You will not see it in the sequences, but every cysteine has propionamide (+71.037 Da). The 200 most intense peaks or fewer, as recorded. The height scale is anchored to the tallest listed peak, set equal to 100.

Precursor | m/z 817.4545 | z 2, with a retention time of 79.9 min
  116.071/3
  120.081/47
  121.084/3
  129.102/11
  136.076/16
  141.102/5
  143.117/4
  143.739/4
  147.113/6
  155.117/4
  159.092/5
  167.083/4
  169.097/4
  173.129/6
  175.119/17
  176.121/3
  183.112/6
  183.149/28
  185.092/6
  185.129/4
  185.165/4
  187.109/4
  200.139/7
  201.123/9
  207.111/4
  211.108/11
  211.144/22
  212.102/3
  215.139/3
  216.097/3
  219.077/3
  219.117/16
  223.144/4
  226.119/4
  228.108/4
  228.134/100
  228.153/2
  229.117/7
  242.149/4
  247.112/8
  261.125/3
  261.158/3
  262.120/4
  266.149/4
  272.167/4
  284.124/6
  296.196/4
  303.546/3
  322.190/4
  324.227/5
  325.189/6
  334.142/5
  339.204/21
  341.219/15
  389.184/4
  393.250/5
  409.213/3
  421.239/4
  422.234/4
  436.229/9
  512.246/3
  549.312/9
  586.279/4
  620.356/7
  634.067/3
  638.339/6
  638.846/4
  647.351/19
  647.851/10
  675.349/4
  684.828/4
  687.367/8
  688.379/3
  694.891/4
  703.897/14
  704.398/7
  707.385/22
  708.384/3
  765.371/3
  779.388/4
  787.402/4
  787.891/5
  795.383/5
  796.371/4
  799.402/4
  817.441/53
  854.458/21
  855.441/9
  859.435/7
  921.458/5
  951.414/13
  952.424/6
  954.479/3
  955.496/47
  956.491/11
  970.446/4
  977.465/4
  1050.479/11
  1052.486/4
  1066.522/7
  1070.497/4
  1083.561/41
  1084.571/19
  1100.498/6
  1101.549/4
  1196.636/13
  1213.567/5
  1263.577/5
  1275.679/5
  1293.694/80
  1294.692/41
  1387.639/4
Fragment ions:
120.08  imm(F)
121.08  imm(F) iso1
175.12  y1
176.12  y1 iso1
183.15  int(LP-CO)
185.13  int(AL)
200.14  a2
211.11  b2-NH3
211.14  int(LP)
228.13  b2
242.15  int(IQ)
262.12  int(NF)
322.19  y2
324.23  int(LPI)
325.19  int(NLP)
339.20  int(PIQ)
341.22  b3
421.24  b4-NH3
436.23  y3
549.31  y4
620.36  y5
638.34  y11-H2O²⁺
638.85  y11-H2O²⁺ iso1
647.35  y11²⁺
647.85  y11²⁺ iso1
694.89  y12-H2O²⁺
703.90  y12²⁺
704.40  y12²⁺ iso1
707.39  y6
708.38  y6 iso1
854.46  y7
955.50  y8
956.49  y8 iso1
1066.52  y9-NH3
1083.56  y9
1084.57  y9 iso1
1196.64  y10
1275.68  y11-H2O
1293.69  y11
1294.69  y11 iso1
Match: INLPIQTFSALNFR
Posterior probability: 0.99
Modified residues: none
Formula: C76H120N20O20
Precursor error: -2.6 ppm
Share of listed intensity explained: 63%
Backbone bonds with an ion: 12 of 13
Protein: Desmin (DES, O62654)
Position in protein: 416-429
Observed mass: 1632.894 Da
Order taken from the database: I1-N2

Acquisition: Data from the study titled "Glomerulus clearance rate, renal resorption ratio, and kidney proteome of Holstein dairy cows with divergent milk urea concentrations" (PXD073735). organism=Bos taurus. Sample conditions: strain: German Holstein; material: kidney cortex and medulla; medium: total mixed ration, 15% crude protein. Protease: trypsin. Mass spectrometer used: Q Exactive HF.